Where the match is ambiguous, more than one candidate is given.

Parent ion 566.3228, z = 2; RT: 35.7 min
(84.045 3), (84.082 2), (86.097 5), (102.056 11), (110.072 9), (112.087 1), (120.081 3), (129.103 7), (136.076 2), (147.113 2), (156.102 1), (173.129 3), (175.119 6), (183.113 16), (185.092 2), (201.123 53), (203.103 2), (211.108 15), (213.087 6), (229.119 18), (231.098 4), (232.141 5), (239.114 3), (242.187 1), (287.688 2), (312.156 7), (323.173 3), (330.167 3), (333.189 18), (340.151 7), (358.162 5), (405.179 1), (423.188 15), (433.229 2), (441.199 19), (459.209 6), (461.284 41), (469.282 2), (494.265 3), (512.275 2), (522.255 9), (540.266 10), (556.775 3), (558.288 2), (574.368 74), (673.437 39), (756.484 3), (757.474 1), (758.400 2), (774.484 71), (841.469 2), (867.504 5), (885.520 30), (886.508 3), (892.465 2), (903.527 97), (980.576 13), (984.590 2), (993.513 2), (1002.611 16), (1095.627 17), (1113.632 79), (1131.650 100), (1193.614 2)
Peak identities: {"y1 +R": 175.119, "y2 +G": 232.141, "y3 +T": 333.189, "y4 +K": 461.284, "y5 +I": 574.368, "y5^2+": 287.688, "y6 +V": 673.437, "y7 +T": 774.484, "y8 +E": 903.527, "b2 +EV": 229.119, "b3 +E": 358.162, "b4 +T": 459.209, "y8-H2O": 885.520, "y8-NH3": 886.508, "y9-H2O": 984.590, "b2-H2O": 211.108, "b3-H2O": 340.151, "b4-H2O": 441.199, "b5-H2O": 540.266, "a1": 102.056, "a2": 201.123, "a3": 330.167, "int ET-CO": 203.103, "int ET-H2O": 213.087, "int ET": 231.098, "int IK": 242.187, "immonium E-H2O": 84.045, "immonium K-NH3": 84.082, "immonium L/I": 86.097, "immonium R-NH3": 112.087}
Best candidate: EVETVIKTGR - 0.99
Molecular formula: C48H86N14O17
Calculated monoisotopic mass: 1130.6295 Da
Precursor mass error: +1.3 ppm
Share of listed intensity explained: 62%
Bond coverage: 8 of 9
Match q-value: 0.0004
Protein: Utrophin (UTRN, P46939)
Residues the ladder does not order: E1-V2

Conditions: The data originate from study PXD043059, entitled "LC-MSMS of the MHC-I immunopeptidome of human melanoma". This one is from Homo sapiens. Experimental condition: extract: MHC class I immunoprecipitated peptides. Enzyme field: none; sample not digested. What were the spectra measured on? orbitrap.